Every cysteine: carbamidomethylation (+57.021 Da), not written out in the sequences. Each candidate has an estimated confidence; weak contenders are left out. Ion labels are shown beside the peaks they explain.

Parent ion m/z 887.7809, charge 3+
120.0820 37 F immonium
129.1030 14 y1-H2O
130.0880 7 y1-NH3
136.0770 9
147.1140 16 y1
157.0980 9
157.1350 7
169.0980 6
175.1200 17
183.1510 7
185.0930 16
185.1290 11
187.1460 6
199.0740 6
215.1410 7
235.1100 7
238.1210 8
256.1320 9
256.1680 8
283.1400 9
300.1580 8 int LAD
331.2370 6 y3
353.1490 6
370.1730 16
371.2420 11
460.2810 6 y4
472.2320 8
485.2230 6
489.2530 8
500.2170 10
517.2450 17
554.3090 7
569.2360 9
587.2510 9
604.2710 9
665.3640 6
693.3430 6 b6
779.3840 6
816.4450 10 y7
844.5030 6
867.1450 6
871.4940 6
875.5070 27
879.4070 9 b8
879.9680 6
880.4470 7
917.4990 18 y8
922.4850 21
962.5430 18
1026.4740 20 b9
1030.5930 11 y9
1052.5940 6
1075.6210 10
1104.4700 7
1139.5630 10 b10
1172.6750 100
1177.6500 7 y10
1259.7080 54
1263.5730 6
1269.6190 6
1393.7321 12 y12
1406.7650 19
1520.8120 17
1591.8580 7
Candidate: NNDVHLADFIESEFLTEQVEAIK
Match confidence: secure
Other possibilities: none
Calculated monoisotopic mass: 2660.2970 Da
Precursor error: +9.0 ppm
Share of listed intensity explained: 25%
Bond coverage: 12 of 22
Residues whose order the peaks leave open: N1-L6, A7-D8, S12-E13, E17-V19, A21-I22

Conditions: The sample comes from Arabidopsis thaliana. Recorded for this sample: strain: Col-0; genotype: wild type; material: seedlings (cotyledons); treatment: lincomycin; time: 6 days after sowing; extract: soluble protein fraction. Protein cleavage by trypsin. The experiment used Q Exactive as its mass spectrometer.